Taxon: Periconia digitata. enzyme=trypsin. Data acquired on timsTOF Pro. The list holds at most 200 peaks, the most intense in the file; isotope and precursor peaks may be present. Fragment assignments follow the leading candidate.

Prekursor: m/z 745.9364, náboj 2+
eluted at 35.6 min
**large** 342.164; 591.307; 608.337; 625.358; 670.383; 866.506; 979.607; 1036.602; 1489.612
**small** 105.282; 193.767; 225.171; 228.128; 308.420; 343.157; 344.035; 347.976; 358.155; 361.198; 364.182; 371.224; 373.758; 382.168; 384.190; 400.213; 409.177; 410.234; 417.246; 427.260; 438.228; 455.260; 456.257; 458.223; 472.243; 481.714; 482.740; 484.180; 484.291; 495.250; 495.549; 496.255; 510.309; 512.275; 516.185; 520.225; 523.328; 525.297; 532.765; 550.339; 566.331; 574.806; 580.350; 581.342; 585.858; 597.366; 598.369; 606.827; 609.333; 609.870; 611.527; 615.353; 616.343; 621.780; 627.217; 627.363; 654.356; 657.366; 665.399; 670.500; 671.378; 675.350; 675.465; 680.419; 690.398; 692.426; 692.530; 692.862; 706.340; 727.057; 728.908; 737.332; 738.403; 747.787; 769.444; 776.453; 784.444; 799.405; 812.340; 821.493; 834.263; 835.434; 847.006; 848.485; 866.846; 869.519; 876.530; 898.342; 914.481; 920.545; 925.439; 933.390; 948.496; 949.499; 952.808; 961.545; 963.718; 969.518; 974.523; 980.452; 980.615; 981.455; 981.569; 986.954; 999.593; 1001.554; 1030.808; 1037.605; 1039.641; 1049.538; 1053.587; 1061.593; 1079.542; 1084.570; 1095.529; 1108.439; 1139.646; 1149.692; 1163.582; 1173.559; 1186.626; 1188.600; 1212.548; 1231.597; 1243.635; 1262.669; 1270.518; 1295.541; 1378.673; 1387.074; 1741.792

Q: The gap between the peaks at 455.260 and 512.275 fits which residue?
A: Subtraction gives 57.015, which matches the residue mass of glycine (G) (57.021).

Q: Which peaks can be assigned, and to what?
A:
y8 866.506
y10 1036.602
y6 670.383
b6-17 608.337
b6 625.358
y9 979.607
y10 iso1 1037.605
b5 512.275
y3-17 400.213
b5-17 495.250
y11 1149.692
a6 597.366
b4-17 438.228
b4 455.260
y7 769.444
b8 821.493
y3 417.246
y8-18 848.485
b12-17 1186.626
a6 iso1 598.369
b5-17 iso1 496.255
y9 iso1 980.615

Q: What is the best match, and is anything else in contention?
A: LNNLGIPVPGVEIR [0.99]